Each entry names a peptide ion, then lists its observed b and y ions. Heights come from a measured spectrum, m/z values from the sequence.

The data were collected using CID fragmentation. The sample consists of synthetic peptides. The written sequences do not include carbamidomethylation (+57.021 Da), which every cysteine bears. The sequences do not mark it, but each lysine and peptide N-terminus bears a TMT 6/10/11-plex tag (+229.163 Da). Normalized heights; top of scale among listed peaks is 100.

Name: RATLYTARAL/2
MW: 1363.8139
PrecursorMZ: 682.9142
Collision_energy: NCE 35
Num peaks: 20
359.2401 1 y3
386.2713 15 b1
417.7554 1 b5++
430.2773 4 y4
457.3084 2 b2
468.2792 4 b6++
490.2822 1 y9++
503.7978 6 b7++
531.3250 2 y5
558.3561 3 b3
581.8483 100 b8++
617.3669 63 b9++
671.4402 3 b4
694.3882 3 y6
807.4723 4 y7
834.5035 4 b5
908.5200 9 y8
935.5512 5 b6
979.5571 37 y9
1006.5883 6 b7

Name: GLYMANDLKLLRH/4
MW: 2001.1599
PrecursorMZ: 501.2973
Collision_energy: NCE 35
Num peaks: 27
156.0768 6 y1
269.6766 2 y4++
312.1779 6 y2
336.9008 7 y6+++
375.2432 3 y7+++
400.2757 9 b2
413.2574 16 y8+++
425.2619 10 y3
436.9365 28 y9+++
448.3056 27 y5++
480.6167 14 y10+++
504.8476 4 y6++
534.9711 2 y11+++
538.3460 16 y4
562.3611 44 y7++
563.3391 65 b3
572.6658 2 y12+++
616.3708 63 b12+++
619.3826 100 y8++
654.9011 68 y9++
694.3796 45 b4
720.4213 8 y10++
732.9179 8 b9++
765.4167 15 b5
789.4599 5 b10++
846.0020 2 b11++
994.4865 5 b7

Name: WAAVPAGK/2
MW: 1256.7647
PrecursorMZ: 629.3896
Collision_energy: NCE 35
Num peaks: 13
376.2757 3 y1
416.2495 11 b1
433.2972 6 y2
487.2866 16 b2
504.3343 3 y3
558.3237 42 b3
601.3871 100 y4
657.3922 64 b4
700.4555 14 y5
771.4926 13 y6
825.4821 3 b6
842.5297 16 y7
882.5035 1 b7

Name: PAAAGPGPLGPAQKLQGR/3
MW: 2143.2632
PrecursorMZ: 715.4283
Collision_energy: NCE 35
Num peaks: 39
232.1404 2 y2
327.2230 2 b1
360.1990 5 y3
398.2601 25 b2
415.7741 3 y5++
469.2972 36 b3
473.2831 10 y4
479.8034 3 y6++
540.3343 40 b4
563.8483 21 y8++
592.3591 25 y9++
597.3558 54 b5
648.9011 3 y10++
694.4086 11 b6
697.4275 22 y11++
725.9382 10 y12++
751.4300 49 b7
774.4646 62 y13++
802.9753 79 y14++
830.5410 11 y5
836.5010 17 b14++
838.4939 57 y15++
874.0125 44 y16++
893.0430 11 b15++
909.5310 21 y17++
957.0723 13 b16++
958.5995 100 y6
961.5668 16 b9
985.5830 30 b17++
1018.5883 16 b10
1029.6366 5 y7
1126.6895 24 y8
1183.7108 22 y9
1186.6782 2 b12
1296.7949 3 y10
1393.8477 8 y11
1450.8691 3 y12
1547.9219 3 y13
1604.9434 3 y14

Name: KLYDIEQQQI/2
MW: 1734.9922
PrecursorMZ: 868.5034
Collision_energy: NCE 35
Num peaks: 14
516.2776 1 y4
546.3469 3 b5++
587.4281 6 b1
610.8682 6 b6++
674.8975 15 b7++
700.5121 4 b2
738.9268 52 b8++
758.4043 4 y6
802.9561 100 b9++
978.6024 21 b4
1091.6865 8 b5
1220.7291 12 b6
1348.7877 9 b7
1476.8462 5 b8

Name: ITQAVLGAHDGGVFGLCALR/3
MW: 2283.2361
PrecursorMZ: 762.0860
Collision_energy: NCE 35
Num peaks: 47
288.2030 3 y2
316.6811 2 y5++
343.2543 9 b1
345.1918 2 y6++
359.2401 3 y3
418.7260 1 y7++
444.3019 6 b2
468.2602 2 y8++
519.2708 15 y4
525.2817 1 y10++
560.8375 41 b9++
572.3605 11 b3
582.7952 5 y11++
618.3509 100 b10++
632.3549 12 y5
643.3976 36 b4
646.8616 14 b11++
651.3246 72 y12++
675.3724 55 b12++
686.8431 10 y13++
689.3763 37 y6
715.3539 30 y14++
724.9066 67 b13++
742.4661 96 b5
771.8959 2 y15++
798.4408 23 b14++
821.4301 3 y16++
826.9515 6 b15++
836.4447 44 y7
855.5501 25 b6
883.4935 15 b16++
912.5716 21 b7
920.9780 5 y18++
935.5131 9 y8
963.5089 13 b17++
971.5018 5 y19++
983.6087 48 b8
992.5346 13 y9
999.0275 8 b18++
1049.5560 38 y10
1055.5695 14 b19++
1120.6676 1 b9
1164.5830 25 y11
1235.6946 1 b10
1301.6420 5 y12
1372.6791 1 y13
1429.7004 3 y14

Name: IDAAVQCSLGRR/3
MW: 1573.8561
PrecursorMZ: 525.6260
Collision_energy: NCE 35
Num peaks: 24
175.1190 14 y1
251.1664 3 y4++
294.6824 5 y5++
331.2201 1 y2
343.2543 8 b1
374.6978 8 y6++
388.2415 6 y3
438.7271 8 y7++
458.2812 62 b2
488.2613 8 y8++
501.3256 9 y4
529.3184 15 b3
559.2984 87 y10++
588.3576 10 y5
600.3555 100 b4
616.8118 29 y11++
699.4238 49 b5
700.8795 59 b11++
748.3882 8 y6
827.4824 15 b6
876.4468 2 y7
987.5131 1 b7
1074.5452 2 b8
1244.6506 1 b10

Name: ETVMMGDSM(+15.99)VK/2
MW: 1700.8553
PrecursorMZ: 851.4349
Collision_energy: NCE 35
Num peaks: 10
359.2128 25 b1
376.2757 100 y1
559.3289 50 b3
690.3694 50 b4
709.4116 25 y4
821.4099 25 b5
993.4583 50 b7
1143.5410 25 y8
1326.5941 50 b10
1343.6571 25 y10

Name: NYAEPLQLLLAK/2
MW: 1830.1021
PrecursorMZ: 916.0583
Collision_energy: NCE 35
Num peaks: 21
344.2131 12 b1
376.2757 22 y1
447.3128 25 y2
507.2765 26 b2
560.3969 23 y3
562.8839 2 y8++
578.3136 28 b3
673.4810 18 y4
707.3562 100 b4
786.5651 14 y5
804.4089 9 b5
1027.7076 3 y7
1045.5516 16 b7
1124.7605 93 y8
1158.6356 14 b8
1253.8031 16 y9
1271.7197 16 b9
1324.8402 17 y10
1384.8037 18 b10
1455.8409 11 b11
1487.9034 8 y11

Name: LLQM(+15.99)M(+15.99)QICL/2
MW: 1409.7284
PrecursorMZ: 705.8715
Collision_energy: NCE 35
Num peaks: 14
292.1326 41 y2
343.2543 6 b1
405.2166 7 y3
456.3383 9 b2
533.2752 5 y4
584.3969 17 b3
680.3106 4 y5
731.4323 6 b4
827.3460 4 y6
878.4677 5 b5
955.4046 6 y7
1006.5263 17 b6
1068.4886 5 y8
1119.6104 100 b7

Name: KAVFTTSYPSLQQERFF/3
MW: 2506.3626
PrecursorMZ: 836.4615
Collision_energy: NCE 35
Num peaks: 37
294.2177 2 b1++
313.1547 2 y2
329.7362 5 b2++
379.2704 12 b3++
452.8047 13 b4++
469.2558 8 y3
503.3285 18 b5++
553.8524 28 b6++
576.2958 22 y9++
587.4281 7 b1
597.3683 57 b7++
598.2984 8 y4
657.8275 4 y10++
658.4652 4 b2
678.9000 34 b8++
726.3569 11 y5
727.4264 7 b9++
757.5336 5 b3
770.9424 8 b10++
854.4155 8 y6
891.5137 7 b12++
904.6021 4 b4
955.5430 5 b13++
967.4996 7 y7
1005.6497 3 b5
1020.0643 5 b14++
1054.5316 14 y8
1098.1149 3 b15++
1106.6974 3 b6
1151.5844 100 y9
1193.7294 7 b7
1314.6477 11 y10
1356.7927 10 b8
1401.6797 8 y11
1502.7274 3 y12
1603.7751 3 y13
1750.8435 3 y14

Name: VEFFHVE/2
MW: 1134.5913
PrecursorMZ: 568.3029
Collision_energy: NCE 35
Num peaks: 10
247.1288 4 y2
384.1878 3 y3
445.2421 100 b5++
458.2812 3 b2
494.7763 40 b6++
531.2562 1 y4
605.3496 5 b3
678.3246 1 y5
752.4180 39 b4
889.4769 11 b5

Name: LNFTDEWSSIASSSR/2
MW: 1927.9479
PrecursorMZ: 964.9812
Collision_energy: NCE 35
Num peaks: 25
343.2543 12 b1
349.1830 1 y3
436.2150 4 y4
457.2972 16 b2
507.2521 8 y5
604.3656 12 b3
620.3362 5 y6
705.4133 10 b4
707.3682 8 y7
794.4003 15 y8
820.4402 100 b5
949.4828 28 b6
980.4796 28 y9
1109.5222 91 y10
1135.5621 11 b7
1222.5941 8 b8
1224.5491 15 y11
1309.6262 6 b9
1325.5968 19 y12
1422.7102 5 b10
1472.6652 13 y13
1493.7474 8 b11
1580.7794 2 b12
1586.7081 24 y14
1754.8435 5 b14

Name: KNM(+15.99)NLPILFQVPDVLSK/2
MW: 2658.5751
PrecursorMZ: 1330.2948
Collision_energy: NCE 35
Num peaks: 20
463.3078 7 y2
576.3918 7 y3
587.4281 7 b1
675.4603 36 y4
837.4943 7 b10++
887.0285 7 b11++
887.5400 100 y6
986.6083 21 y7
1075.6334 36 b5
1114.6670 14 y8
1261.7354 21 y9
1285.7703 21 b7
1374.8195 21 y10
1398.8544 14 b8
1545.9227 14 b9
1584.9563 64 y12
1673.9813 21 b10
1698.0403 7 y13
1773.0497 64 b11
1985.1294 21 b13